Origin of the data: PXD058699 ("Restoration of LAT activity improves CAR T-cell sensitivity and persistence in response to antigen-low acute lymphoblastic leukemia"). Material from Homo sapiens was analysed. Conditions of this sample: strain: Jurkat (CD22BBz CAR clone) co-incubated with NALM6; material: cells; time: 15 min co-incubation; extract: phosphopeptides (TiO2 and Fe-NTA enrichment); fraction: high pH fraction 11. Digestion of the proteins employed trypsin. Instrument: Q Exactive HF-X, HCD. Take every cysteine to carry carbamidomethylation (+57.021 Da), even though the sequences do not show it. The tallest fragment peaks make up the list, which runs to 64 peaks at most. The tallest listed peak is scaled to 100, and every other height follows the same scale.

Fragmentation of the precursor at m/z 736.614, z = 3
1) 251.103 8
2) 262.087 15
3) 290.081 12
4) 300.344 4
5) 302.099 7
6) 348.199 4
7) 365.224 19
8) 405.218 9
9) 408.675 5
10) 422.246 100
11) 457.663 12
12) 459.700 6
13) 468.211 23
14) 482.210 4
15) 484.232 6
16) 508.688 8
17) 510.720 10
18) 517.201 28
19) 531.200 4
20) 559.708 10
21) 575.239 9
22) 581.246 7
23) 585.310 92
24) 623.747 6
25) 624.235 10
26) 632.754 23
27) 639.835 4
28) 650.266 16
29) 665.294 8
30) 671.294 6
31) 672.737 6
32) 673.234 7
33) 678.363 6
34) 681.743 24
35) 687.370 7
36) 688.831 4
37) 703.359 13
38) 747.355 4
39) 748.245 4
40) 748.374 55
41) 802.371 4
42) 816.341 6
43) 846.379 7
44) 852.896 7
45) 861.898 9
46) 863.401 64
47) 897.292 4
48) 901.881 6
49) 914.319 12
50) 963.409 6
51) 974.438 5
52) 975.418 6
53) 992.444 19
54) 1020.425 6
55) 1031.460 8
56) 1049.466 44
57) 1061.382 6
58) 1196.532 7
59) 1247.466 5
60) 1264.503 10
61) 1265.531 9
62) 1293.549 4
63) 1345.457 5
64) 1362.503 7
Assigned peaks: 365.22 = y3; 422.25 = y4; 585.31 = y5; 748.37 = y6; 863.40 = y7; 992.44 = y8; 1049.47 = y9; 1196.53 = y10; 290.08 = b2; 581.25 = b4; 748.25 = b5; 348.20 = y3-NH3; 405.22 = y4-NH3; 846.38 = y7-NH3; 974.44 = y8-H2O; 975.42 = y8-NH3; 1031.46 = y9-H2O; 650.27 = b5-H3PO4; 914.32 = b7-H3PO4; 457.66 = b7-H3PO4^2; 1061.38 = b8-H3PO4; 531.20 = b8-H3PO4^2; 559.71 = b9-H3PO4^2; 624.24 = b10-H3PO4^2; 681.74 = b11-H3PO4^2; 262.09 = a2; 302.10 = internal GED
Rank 1: CEER(+6.02)S(+79.97)PS(+79.97)FGEDYYGPSR(+6.02)
Confidence: secure
Formula: C74[13C]12H124N24O38P2S | Monoisotopic mass: 2206.8107 Da | Bond coverage: 11 of 16 | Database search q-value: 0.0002 | Protein match: Dual specificity protein kinase CLK3 (CLK3, P49761) | Location: 72-88 | Protein's organism: Homo sapiens | Order taken from the database: C1-E2, E3-R4, P6-S7, P15-R17